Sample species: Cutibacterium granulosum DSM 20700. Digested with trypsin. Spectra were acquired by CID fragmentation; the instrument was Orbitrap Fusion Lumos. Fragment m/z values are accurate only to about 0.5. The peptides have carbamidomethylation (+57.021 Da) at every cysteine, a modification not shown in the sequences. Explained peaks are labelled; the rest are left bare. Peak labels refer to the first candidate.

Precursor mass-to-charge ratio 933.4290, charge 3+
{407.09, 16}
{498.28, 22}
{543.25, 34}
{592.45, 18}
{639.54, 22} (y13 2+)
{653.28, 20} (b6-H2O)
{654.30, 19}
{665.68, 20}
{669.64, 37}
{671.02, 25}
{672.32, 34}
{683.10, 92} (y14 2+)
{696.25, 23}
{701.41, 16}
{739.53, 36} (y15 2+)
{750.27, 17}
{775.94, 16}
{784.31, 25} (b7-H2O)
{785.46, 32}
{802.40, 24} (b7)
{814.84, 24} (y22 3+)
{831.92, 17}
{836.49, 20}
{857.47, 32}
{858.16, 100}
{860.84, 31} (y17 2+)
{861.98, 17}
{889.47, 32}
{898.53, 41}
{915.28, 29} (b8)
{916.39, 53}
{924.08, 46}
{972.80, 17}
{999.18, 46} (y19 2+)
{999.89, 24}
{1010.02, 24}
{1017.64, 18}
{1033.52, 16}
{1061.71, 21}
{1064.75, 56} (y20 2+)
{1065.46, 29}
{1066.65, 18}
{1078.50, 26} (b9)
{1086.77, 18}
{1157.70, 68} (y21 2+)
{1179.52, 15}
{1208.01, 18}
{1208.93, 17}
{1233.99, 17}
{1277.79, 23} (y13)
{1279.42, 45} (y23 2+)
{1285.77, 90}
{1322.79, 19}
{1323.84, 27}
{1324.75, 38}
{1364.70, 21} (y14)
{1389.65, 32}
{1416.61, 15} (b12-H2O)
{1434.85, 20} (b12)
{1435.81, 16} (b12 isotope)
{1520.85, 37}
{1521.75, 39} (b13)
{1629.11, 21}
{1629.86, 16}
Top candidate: GIADQWMLYDQISPSASGSHGFSMGR
How sure: 90%
Other possibilities: -
Modified residues: none
Theoretical neutral mass: 2797.2588 Da
Precursor error: +2.3 ppm
Bonds covered: 10 of 25
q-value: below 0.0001
Residues whose order the peaks leave open: G1-A3, D10-Q11, P14-R26